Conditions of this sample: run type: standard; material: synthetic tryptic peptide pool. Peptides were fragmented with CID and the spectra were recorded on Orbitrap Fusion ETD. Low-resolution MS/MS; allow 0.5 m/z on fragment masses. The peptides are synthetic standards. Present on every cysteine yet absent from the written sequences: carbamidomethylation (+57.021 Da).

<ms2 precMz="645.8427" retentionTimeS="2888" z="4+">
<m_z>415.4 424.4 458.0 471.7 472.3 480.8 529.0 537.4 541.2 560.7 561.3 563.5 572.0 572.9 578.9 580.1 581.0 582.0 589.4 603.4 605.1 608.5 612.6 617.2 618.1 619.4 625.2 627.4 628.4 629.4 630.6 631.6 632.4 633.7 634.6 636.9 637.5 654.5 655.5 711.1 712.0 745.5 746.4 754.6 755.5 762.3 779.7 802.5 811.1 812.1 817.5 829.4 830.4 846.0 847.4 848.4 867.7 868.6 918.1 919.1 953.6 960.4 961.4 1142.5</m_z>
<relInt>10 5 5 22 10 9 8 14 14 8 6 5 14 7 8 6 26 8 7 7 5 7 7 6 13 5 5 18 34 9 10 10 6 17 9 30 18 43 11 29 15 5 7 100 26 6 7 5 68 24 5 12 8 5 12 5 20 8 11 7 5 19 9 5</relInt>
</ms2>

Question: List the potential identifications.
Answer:
1. FPSQSQATLLSIFSQEYQKHIK: very strong

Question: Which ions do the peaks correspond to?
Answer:
y8++ or b10++: 537.4
y13+++: 541.2
y14+++: 578.9
b11++ or y9++: 581.0
b12-H2O++: 628.4
b12++: 637.5
y10++: 654.5
y11++ or b13++: 711.1
b7: 746.4
y12++ or b14++: 754.6
y13++: 811.1
b8-H2O: 829.4
b8-H2O isotope: 830.4
b8: 847.4
b8 isotope: 848.4
y14++: 867.7
y15++: 918.1
y16++: 953.6
b9: 960.4
b9 isotope: 961.4

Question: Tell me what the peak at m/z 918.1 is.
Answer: mz=918.1; ion=y15++; description=the last 15 residues (TLLSIFSQEYQKHIK), charge 2+

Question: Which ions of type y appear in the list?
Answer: y10, y13, y14, y15 and y16.

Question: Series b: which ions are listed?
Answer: b7, b8, b9 and b12.